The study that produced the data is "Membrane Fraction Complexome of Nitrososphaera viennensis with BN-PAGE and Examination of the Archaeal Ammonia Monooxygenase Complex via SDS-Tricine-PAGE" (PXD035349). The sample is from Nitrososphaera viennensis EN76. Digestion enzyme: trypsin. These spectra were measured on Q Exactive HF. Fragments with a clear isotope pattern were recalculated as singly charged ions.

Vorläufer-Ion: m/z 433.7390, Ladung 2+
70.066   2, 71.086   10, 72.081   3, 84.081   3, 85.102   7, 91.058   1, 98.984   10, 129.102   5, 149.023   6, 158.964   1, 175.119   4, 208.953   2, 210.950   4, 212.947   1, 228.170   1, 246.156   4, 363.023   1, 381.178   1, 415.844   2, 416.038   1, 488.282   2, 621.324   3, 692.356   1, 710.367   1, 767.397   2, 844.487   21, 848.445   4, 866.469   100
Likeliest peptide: VKELEAR and a sodium ion in place of a proton (+21.982 Da), position not fixed by the fragments 0.40
Marked peaks: 175.119 -> y1, 246.156 -> y2, 488.282 -> y4, 767.397 -> y6, 228.170 -> b2, 621.324 -> b5, 692.356 -> b6, 866.469 -> prec, 72.081 -> imm V, 84.081 -> imm K-NH3